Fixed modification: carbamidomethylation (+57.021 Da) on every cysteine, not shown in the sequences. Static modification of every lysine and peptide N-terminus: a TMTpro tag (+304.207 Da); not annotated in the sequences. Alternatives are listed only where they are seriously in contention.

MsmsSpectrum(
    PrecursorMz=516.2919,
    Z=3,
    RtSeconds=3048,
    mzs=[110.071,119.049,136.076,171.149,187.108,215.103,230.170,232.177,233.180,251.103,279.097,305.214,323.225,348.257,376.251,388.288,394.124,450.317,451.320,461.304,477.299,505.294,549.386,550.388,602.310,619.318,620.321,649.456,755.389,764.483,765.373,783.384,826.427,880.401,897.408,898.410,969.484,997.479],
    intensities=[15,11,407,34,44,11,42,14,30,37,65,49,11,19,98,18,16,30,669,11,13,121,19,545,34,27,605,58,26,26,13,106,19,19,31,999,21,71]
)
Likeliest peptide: AEDYDVVK
Conf.: very high, 99%
Molecular formula: C57[13C]14H113N11[15N]4O22 | Monoisotopic mass: 1545.8536 Da | Bond coverage: 7 of 7 | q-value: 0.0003 | From protein: Rho-associated protein kinase 2 (Rock2, Q62868) | Residues: 89-96 | Species: Rattus norvegicus | Neutral mass: 1545.854 Da
Identified fragments:
  136.076 immonium Y
  187.108 int DV-CO
  215.103 int DV
  251.103 int DY-CO
  279.097 int DY
  305.214 tag ion
  348.257 a1
  376.251 b1
  394.124 int DYD
  451.320 y1
  477.299 a2
  505.294 b2
  550.388 y2
  602.310 b3-H2O
  620.321 b3
  649.456 y3
  755.389 a4
  764.483 y4
  765.373 b4-H2O
  783.384 b4
  880.401 b5-H2O
  898.410 b5
  969.484 a6
  997.479 b6

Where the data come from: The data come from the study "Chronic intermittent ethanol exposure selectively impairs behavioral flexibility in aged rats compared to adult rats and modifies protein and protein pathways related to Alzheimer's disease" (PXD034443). Material from Rattus norvegicus was analysed. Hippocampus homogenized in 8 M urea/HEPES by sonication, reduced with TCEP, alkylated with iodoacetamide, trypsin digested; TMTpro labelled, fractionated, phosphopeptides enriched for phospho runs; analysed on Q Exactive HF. Sample details: material: hippocampus; time: aged (70 weeks old at start); tmt mix: ethanol gavage and water gavage rats; fraction: 15. The proteins were cleaved with trypsin. Data were collected on Q Exactive HF.